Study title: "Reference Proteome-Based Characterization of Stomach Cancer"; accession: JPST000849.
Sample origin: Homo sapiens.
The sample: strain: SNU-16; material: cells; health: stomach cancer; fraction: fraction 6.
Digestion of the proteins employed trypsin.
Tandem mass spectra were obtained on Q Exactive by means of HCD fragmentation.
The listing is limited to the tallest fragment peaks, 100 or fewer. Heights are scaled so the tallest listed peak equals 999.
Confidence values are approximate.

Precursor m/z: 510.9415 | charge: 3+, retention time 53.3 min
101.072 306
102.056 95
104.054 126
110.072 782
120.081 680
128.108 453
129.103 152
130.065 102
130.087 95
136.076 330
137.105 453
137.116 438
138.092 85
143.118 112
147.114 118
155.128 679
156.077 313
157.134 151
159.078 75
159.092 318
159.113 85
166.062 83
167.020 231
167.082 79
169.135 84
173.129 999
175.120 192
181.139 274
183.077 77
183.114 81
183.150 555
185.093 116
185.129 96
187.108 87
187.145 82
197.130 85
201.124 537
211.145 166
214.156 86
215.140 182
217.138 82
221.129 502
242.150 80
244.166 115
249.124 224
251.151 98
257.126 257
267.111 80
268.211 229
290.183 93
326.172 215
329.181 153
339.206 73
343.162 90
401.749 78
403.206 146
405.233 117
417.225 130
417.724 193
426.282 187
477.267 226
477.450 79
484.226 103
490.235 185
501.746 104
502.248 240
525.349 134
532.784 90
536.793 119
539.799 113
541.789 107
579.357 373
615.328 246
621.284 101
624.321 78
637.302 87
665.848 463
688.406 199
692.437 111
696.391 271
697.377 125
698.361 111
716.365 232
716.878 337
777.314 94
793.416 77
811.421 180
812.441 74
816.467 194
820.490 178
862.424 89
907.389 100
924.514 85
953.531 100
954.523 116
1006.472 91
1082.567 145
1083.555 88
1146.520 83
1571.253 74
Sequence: VTTFEHQYVSAIK(+8)
Certainty: 99%
Modifications: a heavy SILAC label on K13
Molecular formula: C64[13C]6H107N15[15N]2O21
Monoisotopic mass: 1529.7969 Da
Precursor error: +3.7 ppm
Intensity explained: 39%
Organism: Homo sapiens
Fragment matches:
101.072 → Q immonium
102.056 → E immonium
110.072 → H immonium
120.081 → F immonium
136.076 → Y immonium
137.116 → y1-18
155.128 → y1
173.129 → a2
183.114 → b2-18
201.124 → b2
268.211 → y2
426.282 → y4
477.267 → y8^2
525.349 → y5
532.784 → y9-18^2
541.789 → y9^2
615.328 → y10^2
665.848 → y11^2
688.406 → y6
716.365 → y12^2
816.467 → y7
953.531 → y8
1006.472 → b8
1082.567 → y9